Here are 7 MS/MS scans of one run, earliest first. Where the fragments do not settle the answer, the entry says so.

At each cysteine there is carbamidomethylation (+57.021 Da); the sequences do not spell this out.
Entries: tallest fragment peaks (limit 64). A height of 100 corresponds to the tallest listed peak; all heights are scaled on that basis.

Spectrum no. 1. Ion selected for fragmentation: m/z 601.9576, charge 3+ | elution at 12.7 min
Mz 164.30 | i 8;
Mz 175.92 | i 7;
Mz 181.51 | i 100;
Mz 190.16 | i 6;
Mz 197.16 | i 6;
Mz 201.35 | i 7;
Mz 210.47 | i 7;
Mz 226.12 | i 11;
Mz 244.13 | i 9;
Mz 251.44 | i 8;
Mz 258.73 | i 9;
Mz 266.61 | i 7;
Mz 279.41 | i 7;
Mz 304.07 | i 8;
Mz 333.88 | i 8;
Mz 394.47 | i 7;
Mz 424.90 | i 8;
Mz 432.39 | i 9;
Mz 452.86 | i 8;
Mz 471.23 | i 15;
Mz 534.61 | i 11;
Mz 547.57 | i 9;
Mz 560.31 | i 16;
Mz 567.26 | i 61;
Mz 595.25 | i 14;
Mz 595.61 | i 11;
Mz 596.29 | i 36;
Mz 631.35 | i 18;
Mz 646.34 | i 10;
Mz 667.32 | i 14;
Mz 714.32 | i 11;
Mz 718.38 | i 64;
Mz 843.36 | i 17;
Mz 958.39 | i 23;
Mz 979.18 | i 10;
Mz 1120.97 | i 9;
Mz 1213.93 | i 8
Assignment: RQADGGEEDKSASAQVR
ID confidence: 0.90
Peak labels: 244.13 (int(DK)); 471.23 (b4); 560.31 (y5); 567.26 (b6-H2O); 596.29 (precursor-NH3 3+); 631.35 (y6); 667.32 (y13 2+); 714.32 (b7); 718.38 (y7); 843.36 (b8); 958.39 (b9)

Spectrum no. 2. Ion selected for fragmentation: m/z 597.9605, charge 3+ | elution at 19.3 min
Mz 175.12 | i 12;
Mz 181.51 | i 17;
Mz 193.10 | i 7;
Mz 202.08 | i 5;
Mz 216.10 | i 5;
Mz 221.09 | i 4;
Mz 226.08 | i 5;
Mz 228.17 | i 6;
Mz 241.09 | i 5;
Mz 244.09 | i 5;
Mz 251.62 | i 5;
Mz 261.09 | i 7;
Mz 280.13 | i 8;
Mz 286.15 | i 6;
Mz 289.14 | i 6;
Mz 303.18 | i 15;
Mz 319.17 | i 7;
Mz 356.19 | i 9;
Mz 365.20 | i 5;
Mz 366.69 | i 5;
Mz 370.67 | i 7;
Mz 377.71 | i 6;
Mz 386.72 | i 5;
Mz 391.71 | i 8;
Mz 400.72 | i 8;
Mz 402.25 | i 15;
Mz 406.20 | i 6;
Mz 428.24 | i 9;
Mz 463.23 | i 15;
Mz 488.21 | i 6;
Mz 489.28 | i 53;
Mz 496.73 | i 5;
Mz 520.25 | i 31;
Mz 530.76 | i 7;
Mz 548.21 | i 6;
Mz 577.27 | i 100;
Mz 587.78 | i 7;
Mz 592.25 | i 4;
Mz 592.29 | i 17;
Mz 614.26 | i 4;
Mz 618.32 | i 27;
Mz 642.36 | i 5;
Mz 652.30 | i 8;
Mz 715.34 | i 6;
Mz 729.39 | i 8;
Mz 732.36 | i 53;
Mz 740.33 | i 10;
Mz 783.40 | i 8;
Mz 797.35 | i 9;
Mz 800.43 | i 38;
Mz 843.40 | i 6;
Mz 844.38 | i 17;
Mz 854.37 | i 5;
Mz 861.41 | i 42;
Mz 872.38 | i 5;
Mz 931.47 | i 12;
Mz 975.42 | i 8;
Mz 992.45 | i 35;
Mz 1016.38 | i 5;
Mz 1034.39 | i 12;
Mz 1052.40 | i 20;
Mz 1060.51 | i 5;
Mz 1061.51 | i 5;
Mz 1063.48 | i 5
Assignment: VKQATNSAMENESVQR
ID confidence: 0.99
Peak labels: 175.12 (y1); 202.08 (int(NS)); 216.10 (int(TN)); 226.08 (int(EN-H2O)); 228.17 (b2); 244.09 (int(EN)); 261.09 (int(ME)); 286.15 (y2-NH3); 303.18 (y2); 356.19 (b7-H2O 2+); 365.20 (b7 2+); 366.69 (y6 2+); 391.71 (b8-H2O 2+); 400.72 (b8 2+); 402.25 (y3); 488.21 (y8-NH3 2+); 489.28 (y4); 496.73 (y8 2+); 530.76 (b10 2+); 587.78 (b11 2+); 592.29 (precursor-NH3 3+); 618.32 (y5); 642.36 (b6); 652.30 (b12 2+); 715.34 (y6-NH3); 729.39 (b7); 732.36 (y6); 783.40 (b8-NH3); 800.43 (b8); 843.40 (y7-H2O); 844.38 (y7-NH3); 861.41 (y7); 931.47 (b9); 975.42 (y8-NH3); 992.45 (y8); 1060.51 (b10); 1061.51 (b10 M+1); 1063.48 (y9)

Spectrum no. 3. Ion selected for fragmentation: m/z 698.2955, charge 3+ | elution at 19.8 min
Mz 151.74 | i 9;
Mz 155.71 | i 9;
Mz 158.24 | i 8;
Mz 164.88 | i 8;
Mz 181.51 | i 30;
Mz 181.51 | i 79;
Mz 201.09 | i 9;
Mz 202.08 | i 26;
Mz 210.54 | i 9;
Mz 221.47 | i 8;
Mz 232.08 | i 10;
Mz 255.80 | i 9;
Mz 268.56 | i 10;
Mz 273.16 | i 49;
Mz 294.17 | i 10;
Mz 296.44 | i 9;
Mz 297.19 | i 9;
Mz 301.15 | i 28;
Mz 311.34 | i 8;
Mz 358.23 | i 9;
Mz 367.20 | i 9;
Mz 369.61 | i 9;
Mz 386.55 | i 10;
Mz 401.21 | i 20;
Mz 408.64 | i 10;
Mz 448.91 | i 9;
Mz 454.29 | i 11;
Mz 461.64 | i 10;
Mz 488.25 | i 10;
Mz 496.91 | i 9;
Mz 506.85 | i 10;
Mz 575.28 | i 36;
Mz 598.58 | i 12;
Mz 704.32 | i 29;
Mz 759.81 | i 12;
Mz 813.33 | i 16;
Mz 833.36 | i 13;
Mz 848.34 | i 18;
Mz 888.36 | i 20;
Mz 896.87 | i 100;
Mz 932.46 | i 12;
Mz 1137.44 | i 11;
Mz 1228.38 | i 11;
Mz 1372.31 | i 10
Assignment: SGGVPAKDEDGSCEESSPER
ID confidence: 0.90
Peak labels: 202.08 (b3); 273.16 (a4); 297.19 (int(PAK)); 301.15 (b4); 401.21 (y3); 488.25 (y4); 575.28 (y5); 704.32 (y6); 759.81 (b15 2+); 833.36 (y7); 848.34 (y15 2+); 888.36 (y16-NH3 2+); 896.87 (y16 2+); 1137.44 (y10)

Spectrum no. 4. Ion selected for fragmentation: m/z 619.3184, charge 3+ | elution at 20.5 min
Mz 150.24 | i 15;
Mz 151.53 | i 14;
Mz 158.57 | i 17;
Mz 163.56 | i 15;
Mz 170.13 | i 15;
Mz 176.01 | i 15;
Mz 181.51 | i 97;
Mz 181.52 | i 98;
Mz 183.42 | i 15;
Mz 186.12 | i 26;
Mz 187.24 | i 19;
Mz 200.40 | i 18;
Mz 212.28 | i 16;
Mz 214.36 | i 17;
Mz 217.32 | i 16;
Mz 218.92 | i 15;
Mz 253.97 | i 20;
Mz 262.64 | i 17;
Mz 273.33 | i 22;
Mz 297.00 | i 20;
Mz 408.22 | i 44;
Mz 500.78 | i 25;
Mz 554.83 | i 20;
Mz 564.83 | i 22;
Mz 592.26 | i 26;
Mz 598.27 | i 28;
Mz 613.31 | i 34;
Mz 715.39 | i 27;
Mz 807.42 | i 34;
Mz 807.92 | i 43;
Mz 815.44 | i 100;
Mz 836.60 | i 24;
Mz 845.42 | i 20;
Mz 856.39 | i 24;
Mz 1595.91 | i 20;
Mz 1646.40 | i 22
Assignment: GGQGGAGKGADGKPLSQGWK
ID confidence: 0.60
Alternatives: something unlisted - 0.40
Peak labels: 408.22 (y7 2+); 500.78 (y9 2+); 807.42 (y17 2+); 807.92 (y17 2+ M+1); 815.44 (y7); 856.39 (b11)

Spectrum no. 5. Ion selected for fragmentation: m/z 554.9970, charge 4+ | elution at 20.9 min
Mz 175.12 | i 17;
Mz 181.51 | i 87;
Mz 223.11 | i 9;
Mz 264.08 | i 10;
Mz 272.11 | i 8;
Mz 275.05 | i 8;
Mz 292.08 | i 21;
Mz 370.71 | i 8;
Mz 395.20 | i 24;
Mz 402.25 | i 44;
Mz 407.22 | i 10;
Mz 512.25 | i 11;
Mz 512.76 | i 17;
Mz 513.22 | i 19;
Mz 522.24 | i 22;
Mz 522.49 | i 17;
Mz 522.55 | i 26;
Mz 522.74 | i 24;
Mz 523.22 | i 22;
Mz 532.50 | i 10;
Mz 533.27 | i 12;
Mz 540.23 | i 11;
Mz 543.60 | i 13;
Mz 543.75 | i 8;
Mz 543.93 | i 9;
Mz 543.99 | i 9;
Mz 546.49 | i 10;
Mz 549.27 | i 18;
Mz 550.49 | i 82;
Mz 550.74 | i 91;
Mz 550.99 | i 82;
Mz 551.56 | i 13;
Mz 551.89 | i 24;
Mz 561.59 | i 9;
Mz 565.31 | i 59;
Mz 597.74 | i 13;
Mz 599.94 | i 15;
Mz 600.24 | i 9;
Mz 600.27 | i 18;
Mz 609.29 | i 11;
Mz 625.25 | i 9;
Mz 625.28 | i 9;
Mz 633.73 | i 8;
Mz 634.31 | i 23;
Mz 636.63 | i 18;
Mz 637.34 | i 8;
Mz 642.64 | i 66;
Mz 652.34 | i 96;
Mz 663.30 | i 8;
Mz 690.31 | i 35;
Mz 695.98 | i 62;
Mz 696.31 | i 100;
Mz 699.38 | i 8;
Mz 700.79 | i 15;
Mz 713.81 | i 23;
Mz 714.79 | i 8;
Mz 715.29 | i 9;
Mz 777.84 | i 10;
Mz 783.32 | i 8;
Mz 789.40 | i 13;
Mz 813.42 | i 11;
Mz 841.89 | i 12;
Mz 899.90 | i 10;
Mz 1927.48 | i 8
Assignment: MCKDKQCQDSFHSYGAVR
ID confidence: 0.99
Peak labels: 175.12 (y1); 264.08 (a2); 292.08 (b2); 395.20 (y7 2+); 402.25 (y4); 512.25 (y9 2+); 522.24 (y17 4+); 522.49 (y17 4+ M+1); 522.55 (b12 3+); 522.74 (y17 4+ M+2); 540.23 (b8 2+); 550.49 (precursor-H2O 4+); 550.74 (precursor-NH3 4+); 550.99 (precursor-NH3 4+ M+1); 551.56 (b13 3+); 551.89 (b13 3+ M+1); 561.59 (y14 3+); 565.31 (y5); 597.74 (b9 2+); 599.94 (y15 3+); 600.27 (y15 3+ M+1); 625.28 (y11-NH3 2+); 642.64 (y16 3+); 652.34 (y6); 663.30 (b5); 695.98 (y17 3+); 696.31 (y17 3+ M+1); 713.81 (y12 2+); 714.79 (b11 2+); 715.29 (b11 2+ M+1); 777.84 (y13 2+); 783.32 (b12 2+); 789.40 (y7); 841.89 (y14 2+)

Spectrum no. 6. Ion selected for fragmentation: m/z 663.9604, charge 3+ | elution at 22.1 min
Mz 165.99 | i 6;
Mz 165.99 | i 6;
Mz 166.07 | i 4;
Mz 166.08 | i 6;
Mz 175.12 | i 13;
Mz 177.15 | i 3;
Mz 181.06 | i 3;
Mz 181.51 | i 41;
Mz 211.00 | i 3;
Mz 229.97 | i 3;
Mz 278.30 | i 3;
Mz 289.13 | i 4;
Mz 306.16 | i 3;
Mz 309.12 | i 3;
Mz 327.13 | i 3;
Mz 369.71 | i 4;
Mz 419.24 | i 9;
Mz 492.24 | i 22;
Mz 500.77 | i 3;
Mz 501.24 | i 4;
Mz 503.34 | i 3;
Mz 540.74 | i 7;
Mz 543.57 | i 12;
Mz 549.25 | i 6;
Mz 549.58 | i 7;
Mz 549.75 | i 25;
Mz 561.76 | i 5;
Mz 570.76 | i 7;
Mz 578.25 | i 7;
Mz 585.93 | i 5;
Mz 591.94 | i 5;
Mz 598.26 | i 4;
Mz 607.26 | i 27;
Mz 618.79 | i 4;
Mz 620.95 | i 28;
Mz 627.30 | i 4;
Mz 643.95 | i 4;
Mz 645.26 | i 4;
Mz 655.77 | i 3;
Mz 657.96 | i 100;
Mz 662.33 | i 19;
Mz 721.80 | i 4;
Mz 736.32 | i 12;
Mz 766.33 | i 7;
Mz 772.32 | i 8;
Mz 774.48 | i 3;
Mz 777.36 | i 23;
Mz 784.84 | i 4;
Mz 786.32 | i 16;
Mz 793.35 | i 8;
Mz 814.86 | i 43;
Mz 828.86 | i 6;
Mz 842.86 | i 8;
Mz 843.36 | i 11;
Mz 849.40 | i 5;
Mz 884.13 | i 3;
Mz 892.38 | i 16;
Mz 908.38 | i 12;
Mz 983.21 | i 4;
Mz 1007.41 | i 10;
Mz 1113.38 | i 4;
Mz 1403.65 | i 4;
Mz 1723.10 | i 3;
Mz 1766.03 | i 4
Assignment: ESQPGGRRDDDDNELMR
ID confidence: 0.99
Peak labels: 175.12 (y1); 289.13 (y2-NH3); 306.16 (y2); 327.13 (b3-H2O); 419.24 (y3); 492.24 (b9 2+); 540.74 (b10-H2O 2+); 549.25 (y14 3+); 549.58 (y14 3+ M+1); 549.75 (b10 2+); 591.94 (y15 3+); 598.26 (b11-H2O 2+); 607.26 (b11 2+); 620.95 (y16 3+); 655.77 (b12-H2O 2+); 657.96 (precursor-H2O 3+); 662.33 (y5); 721.80 (b13 2+); 766.33 (y13-NH3 2+); 777.36 (y6); 786.32 (b14 2+); 814.86 (y14-NH3 2+); 842.86 (b15 2+); 843.36 (b15 2+ M+1); 892.38 (y7); 908.38 (b16 2+); 1007.41 (y8)

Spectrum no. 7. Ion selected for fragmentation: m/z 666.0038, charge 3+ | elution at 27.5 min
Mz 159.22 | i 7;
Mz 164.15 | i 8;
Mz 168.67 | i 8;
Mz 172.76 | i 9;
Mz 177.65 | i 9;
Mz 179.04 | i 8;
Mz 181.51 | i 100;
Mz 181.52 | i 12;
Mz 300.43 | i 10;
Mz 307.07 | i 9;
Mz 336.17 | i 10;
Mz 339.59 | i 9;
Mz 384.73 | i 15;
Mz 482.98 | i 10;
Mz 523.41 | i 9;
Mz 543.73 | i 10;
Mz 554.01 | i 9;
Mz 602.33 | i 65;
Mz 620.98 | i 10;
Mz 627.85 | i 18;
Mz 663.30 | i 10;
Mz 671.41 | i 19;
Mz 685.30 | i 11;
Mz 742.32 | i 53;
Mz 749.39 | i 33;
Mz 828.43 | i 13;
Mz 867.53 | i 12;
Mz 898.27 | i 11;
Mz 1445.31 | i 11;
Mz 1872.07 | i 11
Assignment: VKKTDVPVQCVGACGYSK
ID confidence: 0.90
Peak labels: 384.73 (b7 2+); 627.85 (b11 2+); 663.30 (y12 2+); 671.41 (b6); 685.30 (y6); 742.32 (y7); 867.53 (b8)

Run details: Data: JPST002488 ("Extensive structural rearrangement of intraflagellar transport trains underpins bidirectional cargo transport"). The material is from Chlamydomonas reinhardtii. The study determines the structure of retrograde intraflagellar transport trains in Chlamydomonas cilia using cryo-electron tomography and in situ cross-linking mass spectrometry. Cilia from a temperature-sensitive dynein-2 mutant, shifted to the restrictive temperature to enrich retrograde trains, were cross-linked with DSSO during deciliation. Size-exclusion fractions of the digest were analysed by LC-MS in two independent preparations. The digesting enzyme was trypsin. The spectra were recorded on Orbitrap Eclipse.